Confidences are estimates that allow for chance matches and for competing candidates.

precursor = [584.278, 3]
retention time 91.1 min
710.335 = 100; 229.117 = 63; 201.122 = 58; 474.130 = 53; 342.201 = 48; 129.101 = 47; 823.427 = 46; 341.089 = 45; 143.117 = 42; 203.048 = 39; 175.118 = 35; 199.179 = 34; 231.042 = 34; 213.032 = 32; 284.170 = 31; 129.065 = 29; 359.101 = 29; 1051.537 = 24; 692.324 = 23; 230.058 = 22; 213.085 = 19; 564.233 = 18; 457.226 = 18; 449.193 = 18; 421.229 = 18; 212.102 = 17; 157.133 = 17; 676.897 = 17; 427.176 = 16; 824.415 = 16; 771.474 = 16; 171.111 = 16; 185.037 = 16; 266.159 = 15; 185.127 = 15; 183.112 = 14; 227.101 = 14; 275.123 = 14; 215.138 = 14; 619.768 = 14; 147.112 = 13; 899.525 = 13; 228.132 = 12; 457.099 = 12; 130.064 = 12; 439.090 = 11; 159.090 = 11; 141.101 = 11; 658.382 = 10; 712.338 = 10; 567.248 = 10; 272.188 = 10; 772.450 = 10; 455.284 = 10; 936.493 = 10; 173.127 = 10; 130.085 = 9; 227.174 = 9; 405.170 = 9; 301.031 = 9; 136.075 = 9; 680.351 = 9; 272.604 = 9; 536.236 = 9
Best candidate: C(+39.99)SQDLLDLIGTMHHK (70%)
Explained peaks: 129.101 y1-H2O; 130.085 y1-NH3; 147.112 y1; 203.048 a2; 213.032 b2-H2O; 231.042 b2; 266.159 y2-H2O; 284.170 y2; 341.089 b3-H2O; 342.201 internal DLL; 359.101 b3; 421.229 y3; 427.176 internal GTMH; 455.284 internal LLDL; 457.099 b4-NH3; 457.226 internal DLLD; 474.130 b4; 692.324 y6-H2O; 710.335 y6; 823.427 y7; 936.493 y8; 1051.537 y9

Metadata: Derived from Nitrospira moscoviensis. Experimental condition: run type: fraction series; strain: M-1; genome: NZ_CP011801.1; material: cells; medium: NOB mineral salts medium with nitrite; setting: membrane bioreactor, steady state; extract: soluble protein fraction, high pH reversed-phase fractionated; fraction: high pH fraction 6. Digestion of the proteins employed trypsin. Which instrument? Q Exactive.